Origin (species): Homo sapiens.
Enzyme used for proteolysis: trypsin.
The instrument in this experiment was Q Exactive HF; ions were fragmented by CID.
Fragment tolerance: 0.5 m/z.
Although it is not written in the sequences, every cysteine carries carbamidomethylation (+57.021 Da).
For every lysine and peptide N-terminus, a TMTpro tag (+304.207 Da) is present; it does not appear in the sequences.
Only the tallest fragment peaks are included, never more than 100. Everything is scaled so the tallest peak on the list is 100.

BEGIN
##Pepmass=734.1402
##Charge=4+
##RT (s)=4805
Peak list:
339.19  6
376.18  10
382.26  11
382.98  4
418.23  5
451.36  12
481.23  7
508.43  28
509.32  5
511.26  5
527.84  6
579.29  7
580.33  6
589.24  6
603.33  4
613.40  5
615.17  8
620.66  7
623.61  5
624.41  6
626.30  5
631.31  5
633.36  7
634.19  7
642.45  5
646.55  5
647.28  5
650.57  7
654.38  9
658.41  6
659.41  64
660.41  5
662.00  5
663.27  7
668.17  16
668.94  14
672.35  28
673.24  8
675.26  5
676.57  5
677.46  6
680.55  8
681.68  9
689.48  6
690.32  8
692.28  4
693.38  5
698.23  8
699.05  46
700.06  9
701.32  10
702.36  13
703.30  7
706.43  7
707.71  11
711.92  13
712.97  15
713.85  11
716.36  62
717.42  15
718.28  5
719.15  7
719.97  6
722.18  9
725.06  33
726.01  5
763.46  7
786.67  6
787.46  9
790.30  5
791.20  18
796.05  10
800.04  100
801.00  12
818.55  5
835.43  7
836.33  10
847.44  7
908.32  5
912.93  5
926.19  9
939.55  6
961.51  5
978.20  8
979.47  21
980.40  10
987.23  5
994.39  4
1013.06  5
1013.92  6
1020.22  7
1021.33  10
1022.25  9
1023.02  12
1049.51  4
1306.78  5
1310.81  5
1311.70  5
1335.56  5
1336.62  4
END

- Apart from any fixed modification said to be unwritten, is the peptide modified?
  No, nothing to report.

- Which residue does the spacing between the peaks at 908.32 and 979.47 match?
  Taking the difference yields 71.15, in agreement with alanine (A), residue mass 71.04.

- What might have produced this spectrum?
  AQTSTDAPTSAPSAPPSTPTPSAGK 98%

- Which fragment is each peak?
  376.18: b1+; 382.26: y5++; 451.36: y1+; 508.43: y2+; 509.32: y2+ iso1; 579.29: y3+; 672.35: y11++; 692.28: b4+; 699.05: y12-H2O++; 707.71: y12++ or b12-H2O++; 763.46: y5+; 796.05: b14++; 800.04: y14++; 908.32: b6+; 978.20: y18++ or b18-H2O++; 979.47: b7+; 980.40: b7+ iso1; 1335.56: b11+; 1336.62: b11+ iso1

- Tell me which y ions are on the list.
  y1, y2, y3, y5, y11 and y14.

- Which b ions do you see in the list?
  b1, b4, b6, b7, b11 and b14.

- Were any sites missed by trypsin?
  No site was missed.